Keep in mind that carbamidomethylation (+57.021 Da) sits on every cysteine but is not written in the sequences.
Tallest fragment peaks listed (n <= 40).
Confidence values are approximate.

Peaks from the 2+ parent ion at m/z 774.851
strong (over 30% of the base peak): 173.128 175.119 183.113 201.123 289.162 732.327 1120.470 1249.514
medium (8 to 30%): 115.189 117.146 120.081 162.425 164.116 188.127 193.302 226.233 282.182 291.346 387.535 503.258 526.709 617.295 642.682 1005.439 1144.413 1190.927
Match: VTVEDCLDNVDNR (confidence 0.99)
Chemical formula: C61H101N19O26S | Theoretical neutral mass: 1547.6886 Da | Bond coverage: 9 of 12 | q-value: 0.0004 | Taxon: Pseudomonas aeruginosa | Precursor neutral mass: 1547.687 Da
Annotated peaks:
y1: 175.12
y2: 289.16
y4: 503.26
y5: 617.30
y6: 732.33
y8: 1005.44
y9: 1120.47
y10: 1249.51
b2: 201.12
b2-H2O: 183.11
b3-H2O: 282.18
a2: 173.13

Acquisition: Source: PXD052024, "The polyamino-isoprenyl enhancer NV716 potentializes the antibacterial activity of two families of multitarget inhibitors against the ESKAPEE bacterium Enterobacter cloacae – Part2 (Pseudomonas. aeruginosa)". Taxonomy: Pseudomonas aeruginosa BWHPSA046. Sample conditions: strain: PAO1; material: total cell lysate; extract: streptavidin enrichment of desthiobiotin-clicked proteins. The proteins were cleaved with trypsin. The spectra were recorded on Q Exactive Plus. Note that fragments of known charge are reported as if singly charged.